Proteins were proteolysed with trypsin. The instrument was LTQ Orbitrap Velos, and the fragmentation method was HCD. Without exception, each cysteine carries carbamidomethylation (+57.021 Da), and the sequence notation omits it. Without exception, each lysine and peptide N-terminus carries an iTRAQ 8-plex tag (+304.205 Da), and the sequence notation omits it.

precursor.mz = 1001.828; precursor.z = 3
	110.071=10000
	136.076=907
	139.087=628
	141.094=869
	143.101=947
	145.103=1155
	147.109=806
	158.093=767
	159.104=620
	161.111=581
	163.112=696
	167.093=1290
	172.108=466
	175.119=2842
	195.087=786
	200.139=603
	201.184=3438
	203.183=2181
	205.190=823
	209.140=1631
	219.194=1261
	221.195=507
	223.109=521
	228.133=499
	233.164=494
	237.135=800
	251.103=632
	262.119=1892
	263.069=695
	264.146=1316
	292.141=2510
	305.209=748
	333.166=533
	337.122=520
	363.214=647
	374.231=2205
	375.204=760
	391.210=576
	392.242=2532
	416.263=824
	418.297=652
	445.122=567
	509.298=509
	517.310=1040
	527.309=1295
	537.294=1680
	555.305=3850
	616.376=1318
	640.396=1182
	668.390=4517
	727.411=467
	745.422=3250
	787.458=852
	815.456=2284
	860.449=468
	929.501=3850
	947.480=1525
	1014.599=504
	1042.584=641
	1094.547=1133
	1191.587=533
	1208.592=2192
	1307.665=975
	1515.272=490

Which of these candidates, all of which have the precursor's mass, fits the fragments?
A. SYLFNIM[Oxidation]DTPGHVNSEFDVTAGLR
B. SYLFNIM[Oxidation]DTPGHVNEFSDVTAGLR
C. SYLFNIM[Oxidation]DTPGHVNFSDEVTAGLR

Which one? C, SYLFNIM[Oxidation]DTPGHVNFSDEVTAGLR.

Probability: 99%
Identified fragments: 110.071 is imm. H | 136.076 is imm. Y | 158.093 is y1-NH3+ | 167.093 is internal GH-CO | 175.119 is y1+ | 195.087 is internal GH | 200.139 is internal NI-CO | 209.140 is internal HV-CO | 228.133 is internal NI | 237.135 is internal HV | 262.119 is internal FN | 263.069 is internal M[Oxidation]D | 292.141 is internal PGH | 305.209 is tag ion | 375.204 is internal LFN | 391.210 is internal PGHV | 392.242 is b1+ | 416.263 is y4+ | 517.310 is y5+ | 527.309 is a2+ | 537.294 is b2-H2O+ | 555.305 is b2+ | 616.376 is y6+ | 640.396 is a3+ | 668.390 is b3+ | 727.411 is y7-H2O+ | 745.422 is y7+ | 787.458 is a4+ | 815.456 is b4+ | 860.449 is y8+ | 929.501 is b5+ | 947.480 is y9+ | 1014.599 is a6+ | 1042.584 is b6+ | 1094.547 is y10+ | 1208.592 is y11+ | 1307.665 is y12+